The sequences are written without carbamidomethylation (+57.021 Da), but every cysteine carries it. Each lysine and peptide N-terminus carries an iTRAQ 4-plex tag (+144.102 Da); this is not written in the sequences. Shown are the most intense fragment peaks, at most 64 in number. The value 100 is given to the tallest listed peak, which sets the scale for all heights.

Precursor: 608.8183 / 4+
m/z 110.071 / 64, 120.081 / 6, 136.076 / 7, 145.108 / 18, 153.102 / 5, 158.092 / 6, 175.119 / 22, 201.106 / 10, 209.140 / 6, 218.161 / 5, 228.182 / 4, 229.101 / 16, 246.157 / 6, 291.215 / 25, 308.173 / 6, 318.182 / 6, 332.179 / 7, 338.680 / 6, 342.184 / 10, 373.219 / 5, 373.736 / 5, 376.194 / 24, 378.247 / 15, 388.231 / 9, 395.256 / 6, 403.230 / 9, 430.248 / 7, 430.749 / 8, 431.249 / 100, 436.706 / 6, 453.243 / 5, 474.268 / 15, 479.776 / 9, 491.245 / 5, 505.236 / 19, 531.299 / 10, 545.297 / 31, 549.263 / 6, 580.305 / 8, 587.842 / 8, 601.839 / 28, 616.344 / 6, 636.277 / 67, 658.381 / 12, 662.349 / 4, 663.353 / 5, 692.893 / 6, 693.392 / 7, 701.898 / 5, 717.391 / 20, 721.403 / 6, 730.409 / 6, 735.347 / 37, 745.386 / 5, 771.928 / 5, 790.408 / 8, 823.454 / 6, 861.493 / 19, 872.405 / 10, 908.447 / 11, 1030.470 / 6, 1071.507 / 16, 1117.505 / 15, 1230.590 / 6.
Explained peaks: 175.119 y1 +R | 376.194 y4 +GSG | 505.236 y5 +E | 636.277 y6 +M | 735.347 y7 +V | 872.405 y8 +H | 436.706 y8^2 | 1030.470 y10 +GT | 1117.505 y11 +S | 1230.590 y12 +L | 246.157 b1 +T | 474.268 b3 +LD | 373.736 b4^2 +K | 861.493 b5 +D | 431.249 b5^2 | 479.776 b6^2 +P | 545.297 b7^2 +M | 601.839 b8^2 +L | 658.381 b9^2 +L | 701.898 b10^2 +S | 730.409 b11^2 +G | 158.092 y1-NH3 | 692.893 b10-H2O^2 | 721.403 b11-H2O^2 | 771.928 b12-H2O^2 | 218.161 a1 | 201.106 internal-PM-CO | 229.101 internal-PM | 342.184 internal-PML | 388.231 internal-DK | 616.344 internal-LDKD | 110.071 Imm-H | 145.108 cleaved tag | 693.392 b10-H2O^2 M+1
Hits:
1. TLDKDPMLLSGTHVMEGSGR - 99%
Calculated monoisotopic mass: 2431.2443 Da
Mass error: -0.1 ppm
Share of listed intensity explained: 72%
Cleavages seen: 16 of 19
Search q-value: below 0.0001
Protein match: Plasma membrane calcium-transporting ATPase 4 (Atp2b4, Q6Q477)
Position in protein: 249-268
Protein's organism: Mus musculus
Measured neutral mass: 2431.244 Da
Order taken from the database: L2-D3, G17-G19

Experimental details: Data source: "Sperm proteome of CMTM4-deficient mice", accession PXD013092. Derived from Mus musculus. The proteins were cleaved with trypsin. Instrument = Q Exactive.